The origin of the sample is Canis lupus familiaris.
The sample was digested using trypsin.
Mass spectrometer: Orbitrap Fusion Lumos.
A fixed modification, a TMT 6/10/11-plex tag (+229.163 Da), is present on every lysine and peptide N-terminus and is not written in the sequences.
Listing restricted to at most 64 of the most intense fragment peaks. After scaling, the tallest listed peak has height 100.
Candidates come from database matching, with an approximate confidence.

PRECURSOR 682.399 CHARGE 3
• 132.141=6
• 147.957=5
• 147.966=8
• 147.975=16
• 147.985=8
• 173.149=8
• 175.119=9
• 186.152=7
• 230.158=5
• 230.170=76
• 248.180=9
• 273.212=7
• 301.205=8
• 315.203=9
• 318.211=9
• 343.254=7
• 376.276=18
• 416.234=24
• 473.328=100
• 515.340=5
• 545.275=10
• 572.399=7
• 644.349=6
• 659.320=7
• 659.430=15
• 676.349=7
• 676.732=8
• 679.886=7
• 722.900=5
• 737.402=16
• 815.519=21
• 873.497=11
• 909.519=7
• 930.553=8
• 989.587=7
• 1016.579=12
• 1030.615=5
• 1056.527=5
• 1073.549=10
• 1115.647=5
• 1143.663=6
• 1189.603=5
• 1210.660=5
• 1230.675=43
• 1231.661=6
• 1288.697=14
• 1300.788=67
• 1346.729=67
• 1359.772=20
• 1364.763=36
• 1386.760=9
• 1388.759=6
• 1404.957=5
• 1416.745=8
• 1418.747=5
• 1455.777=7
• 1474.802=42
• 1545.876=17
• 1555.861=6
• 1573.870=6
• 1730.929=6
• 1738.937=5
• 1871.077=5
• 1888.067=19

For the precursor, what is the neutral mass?
Neutral mass: 2044.175 Da; formula: (m/z − 1.00728) × 3.

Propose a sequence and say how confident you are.
1. ADENKVDGVSVPK: confident, 99%

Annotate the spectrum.
y1 (376.276), y2 (473.328), y3 (572.399), y4 (659.430), y6 (815.519), y7 (930.553), b1 (301.205), b2 (416.234), b3 (545.275), b4 (659.320), b5 (1016.579), b6 (1115.647), b7 (1230.675), b8^2 (644.349), b9 (1386.760), b10^2 (737.402), b10-18 (1455.777), a1 (273.212), cleaved tag (230.170)

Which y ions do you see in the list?
y1, y2, y3, y4, y6 and y7.

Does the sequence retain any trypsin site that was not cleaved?
1, on the C-terminal side of K5.

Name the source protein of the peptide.
Eukaryotic translation initiation factor 4B (EIF4B, A0A8P0SCF6), residues 531 to 543.

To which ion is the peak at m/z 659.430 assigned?
m/z 659.430 = y4; the last 4 residues (SVPK), charge 1+.